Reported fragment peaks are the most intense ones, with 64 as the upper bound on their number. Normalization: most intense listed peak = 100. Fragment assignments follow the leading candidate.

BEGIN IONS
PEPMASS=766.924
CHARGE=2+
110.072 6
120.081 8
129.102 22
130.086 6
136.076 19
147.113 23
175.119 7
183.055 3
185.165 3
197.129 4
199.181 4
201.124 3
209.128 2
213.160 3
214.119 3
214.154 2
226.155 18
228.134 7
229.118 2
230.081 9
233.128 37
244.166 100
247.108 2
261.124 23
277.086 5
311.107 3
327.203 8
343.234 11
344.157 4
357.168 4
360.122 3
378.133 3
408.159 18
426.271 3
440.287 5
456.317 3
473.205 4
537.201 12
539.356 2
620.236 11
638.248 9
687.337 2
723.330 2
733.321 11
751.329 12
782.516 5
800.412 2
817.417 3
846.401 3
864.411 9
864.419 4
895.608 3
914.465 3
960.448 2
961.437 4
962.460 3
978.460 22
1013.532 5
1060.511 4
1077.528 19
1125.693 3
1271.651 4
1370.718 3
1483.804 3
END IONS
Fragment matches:
147.113: y1 +K
244.166: y2 +P
343.234: y3 +V
456.317: y4 +L
782.516: y7 +LNV
1125.693: y10 +ETI
261.124: b2 +PY
408.159: b3 +M(ox)
537.201: b4 +E
638.248: b5 +T
751.329: b6 +I
864.419: b7 +L
978.460: b8 +N
1077.528: b9 +V
129.102: y1-H2O
130.086: y1-NH3
226.155: y2-H2O
473.205: b4-CH4SO
620.236: b5-H2O
687.337: b6-CH4SO
733.321: b6-H2O
846.401: b7-H2O
914.465: b8-CH4SO
960.448: b8-H2O
961.437: b8-NH3
1013.532: b9-CH4SO
1060.511: b9-NH3
233.128: a2
185.165: int VL-CO
197.129: int VP
213.160: int VL
214.119: int NV
228.134: int LN
277.086: int M(ox)E
311.107: int YM(ox)
327.203: int LNV
360.122: int M(ox)ET-H2O
378.133: int M(ox)ET
426.271: int NVLV
440.287: int ILNV
136.076: imm. Y
Call: PYM(ox)ETILNVLVPK
Reliability: 0.99
Modifications: oxidation on M3; Elemental formula: C71H117N15O20S; Monoisotopic mass: 1531.8320 Da; Backbone bonds with an ion: 11 of 12; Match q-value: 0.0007; Measured neutral mass: 1531.833 Da; Order taken from the database: P1-Y2

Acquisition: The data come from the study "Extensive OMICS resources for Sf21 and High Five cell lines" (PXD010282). The study's record names Spodoptera frugiperda and Trichoplusia ni. Sample conditions: strain: Sf21; material: cells; extract: tryptic peptides, high pH reversed-phase prefractionated; method: MaxQuant Andromeda peak list, HCD FTMS. Digested with trypsin. The software merged each recognised isotope cluster into one peak at charge 1.